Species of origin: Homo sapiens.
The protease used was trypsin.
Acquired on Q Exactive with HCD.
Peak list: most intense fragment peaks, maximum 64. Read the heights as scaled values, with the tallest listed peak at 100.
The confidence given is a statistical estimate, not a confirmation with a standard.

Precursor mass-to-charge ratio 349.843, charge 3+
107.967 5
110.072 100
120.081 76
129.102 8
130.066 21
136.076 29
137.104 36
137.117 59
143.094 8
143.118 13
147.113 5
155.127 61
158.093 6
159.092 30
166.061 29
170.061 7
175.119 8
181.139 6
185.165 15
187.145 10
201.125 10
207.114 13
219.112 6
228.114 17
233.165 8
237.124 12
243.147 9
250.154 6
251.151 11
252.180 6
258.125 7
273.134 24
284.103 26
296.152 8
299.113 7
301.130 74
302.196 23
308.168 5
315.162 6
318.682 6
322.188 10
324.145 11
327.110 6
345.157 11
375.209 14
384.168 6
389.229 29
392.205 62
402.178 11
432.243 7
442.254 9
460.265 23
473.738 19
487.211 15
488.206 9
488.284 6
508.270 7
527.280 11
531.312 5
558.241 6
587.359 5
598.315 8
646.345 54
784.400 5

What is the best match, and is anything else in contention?
TYHWASFK[Label:13C(6)15N(2)]
Conf.: 99%

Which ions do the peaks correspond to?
[(110.072, "imm(H)"), (120.081, "imm(F)"), (136.076, "imm(Y)"), (137.117, "y1-H2O"), (155.127, "y1"), (159.092, "imm(W)"), (237.124, "a2"), (258.125, "int WA"), (273.134, "int YH-CO"), (296.152, "int HW-CO"), (301.130, "int YH"), (302.196, "y2"), (315.162, "y5-NH3^2"), (324.145, "int HW"), (345.157, "int WAS"), (384.168, "b3-H2O"), (389.229, "y3"), (392.205, "y6^2"), (402.178, "b3"), (442.254, "y4-H2O"), (460.265, "y4"), (473.738, "y7^2"), (487.211, "int YHW"), (646.345, "y5")]

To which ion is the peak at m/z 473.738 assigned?
You are looking at y7^2 at m/z 473.738, which corresponds to the last 7 residues (YHWASFK), charge 2+.

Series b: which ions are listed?
b3.